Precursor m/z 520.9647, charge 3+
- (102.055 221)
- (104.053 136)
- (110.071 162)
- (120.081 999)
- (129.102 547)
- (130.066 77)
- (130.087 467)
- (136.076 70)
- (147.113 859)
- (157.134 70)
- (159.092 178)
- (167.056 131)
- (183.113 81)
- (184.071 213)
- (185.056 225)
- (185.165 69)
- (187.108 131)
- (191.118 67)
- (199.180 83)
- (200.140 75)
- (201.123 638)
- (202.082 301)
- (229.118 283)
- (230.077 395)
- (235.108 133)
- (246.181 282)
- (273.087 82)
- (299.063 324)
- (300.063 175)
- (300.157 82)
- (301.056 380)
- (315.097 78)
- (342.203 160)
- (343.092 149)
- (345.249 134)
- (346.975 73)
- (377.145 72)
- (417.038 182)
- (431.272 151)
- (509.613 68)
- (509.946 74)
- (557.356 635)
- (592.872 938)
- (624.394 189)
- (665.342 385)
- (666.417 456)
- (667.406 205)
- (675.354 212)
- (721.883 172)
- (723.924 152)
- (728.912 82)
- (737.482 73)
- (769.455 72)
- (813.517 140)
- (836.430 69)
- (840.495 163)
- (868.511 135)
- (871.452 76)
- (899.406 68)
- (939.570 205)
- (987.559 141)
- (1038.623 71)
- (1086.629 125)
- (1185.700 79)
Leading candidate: NDFASAVRILEVVK, probability 99%
Modifications: none
Formula: C70H117N19O21
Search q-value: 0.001
Source protein: Cytochrome c oxidase subunit 5A, mitochondrial (Cox5a, P12787)
Residues: 96-109
Neutral mass: 1559.872 Da
Residues the ladder does not order: S5-E11
Peak identities:
102.055 imm E
120.081 imm F
129.102 y1-H2O
130.087 y1-NH3
147.113 y1
201.123 int. EV-CO
202.082 a2
229.118 int. EV
230.077 b2
246.181 y2
342.203 int. LEV
345.249 y3
377.145 b3
557.356 y10(2+)
592.872 y11(2+)
723.924 y13(2+)

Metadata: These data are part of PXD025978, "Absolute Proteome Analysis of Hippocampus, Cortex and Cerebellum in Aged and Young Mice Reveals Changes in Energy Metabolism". Organism(s): Mus musculus. Sample details: strain: C57BL/10J; extract: SDS lysate, MED FASP LysC and trypsin digest. Proteolysis was carried out with trypsin. Instrument: Q Exactive HF (fragmentation by HCD).